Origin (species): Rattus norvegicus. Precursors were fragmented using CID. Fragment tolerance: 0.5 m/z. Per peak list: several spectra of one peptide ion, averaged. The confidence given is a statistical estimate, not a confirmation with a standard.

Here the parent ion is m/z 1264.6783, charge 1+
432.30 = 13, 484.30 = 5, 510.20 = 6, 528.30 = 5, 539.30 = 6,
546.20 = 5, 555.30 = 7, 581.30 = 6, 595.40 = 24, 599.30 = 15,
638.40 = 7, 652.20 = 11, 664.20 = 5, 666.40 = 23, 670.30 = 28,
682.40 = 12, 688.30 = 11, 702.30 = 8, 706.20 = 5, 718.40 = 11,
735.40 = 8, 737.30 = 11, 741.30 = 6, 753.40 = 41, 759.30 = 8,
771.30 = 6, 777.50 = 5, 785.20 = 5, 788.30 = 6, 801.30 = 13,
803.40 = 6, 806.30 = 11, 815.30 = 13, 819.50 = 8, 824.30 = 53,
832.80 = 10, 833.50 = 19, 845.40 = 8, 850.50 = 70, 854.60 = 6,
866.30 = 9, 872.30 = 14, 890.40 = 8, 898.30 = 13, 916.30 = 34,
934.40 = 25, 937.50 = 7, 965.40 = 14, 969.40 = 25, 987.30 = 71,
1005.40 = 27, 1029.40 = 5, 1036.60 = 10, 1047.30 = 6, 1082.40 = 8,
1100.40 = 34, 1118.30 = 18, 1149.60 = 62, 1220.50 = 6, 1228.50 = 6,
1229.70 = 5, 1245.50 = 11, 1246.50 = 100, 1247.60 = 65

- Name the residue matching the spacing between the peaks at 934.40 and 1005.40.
  gap=71.00; residue=alanine (A); residue mass=71.04

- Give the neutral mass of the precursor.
  1263.671 Da, from (m/z − 1.00728) × 1.

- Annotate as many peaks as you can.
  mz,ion
432.30,y4
581.30,b6-H2O
595.40,y5
599.30,b6
666.40,y6
670.30,b7
737.30,y7
815.30,b8-H2O
833.50,y8-NH3 or b8
850.50,y8
916.30,b9-H2O
934.40,b9
1005.40,b10
1036.60,y10
1100.40,b11-H2O
1149.60,y11
1246.50,precursor-H2O

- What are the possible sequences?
  DLADLAAYTALK [0.99]

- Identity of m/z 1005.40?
  The peak at m/z 1005.40 belongs to b10, i.e. the first 10 residues (DLADLAAYTA), charge 1+.